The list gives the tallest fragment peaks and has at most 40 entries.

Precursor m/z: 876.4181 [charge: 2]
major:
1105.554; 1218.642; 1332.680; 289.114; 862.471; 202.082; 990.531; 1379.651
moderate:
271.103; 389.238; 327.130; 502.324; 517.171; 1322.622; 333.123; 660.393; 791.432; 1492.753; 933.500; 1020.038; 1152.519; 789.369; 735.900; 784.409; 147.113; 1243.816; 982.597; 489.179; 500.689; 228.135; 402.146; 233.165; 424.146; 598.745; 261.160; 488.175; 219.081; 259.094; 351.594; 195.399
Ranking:
1. SNSMNLDQAMSALLEK - near certain
Modified residues: none; Elemental formula: C71H122N20O27S2; Monoisotopic mass: 1750.8230 Da; Precursor mass error: -0.8 ppm; Matched intensity: 71%; Neutral mass: 1750.822 Da; Stretches of unproven order: S1-N2, S11-A12, L14-E15
Ions assigned: y_1 147.113 | y_3 389.238 | y_4 502.324 | y_6 660.393 | y_7 791.432 | y_8 862.471 | y_9 990.531 | y_10 1105.554 | y_11 1218.642 | y_12 1332.680 | b_2 202.082 | b_3 289.114 | b_3-18 271.103 | b_4-18 402.146 | b_5-17 517.171 | int SM 219.081 | int NL 228.135 | int NSM 333.123

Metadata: The origin of the sample is Mus musculus. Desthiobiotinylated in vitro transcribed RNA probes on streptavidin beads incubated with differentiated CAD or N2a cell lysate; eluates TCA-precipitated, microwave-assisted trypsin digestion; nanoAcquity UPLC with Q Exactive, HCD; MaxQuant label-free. Sample details: material: RNA pull-down eluate from differentiated neuronal cell lysate; extract: desthiobiotinylated RNA affinity purification. The enzyme used for digestion was trypsin. Instrument of acquisition: Q Exactive HF. Multiply charged fragments may be listed at their singly charged m/z, since the data were charge-deconvoluted.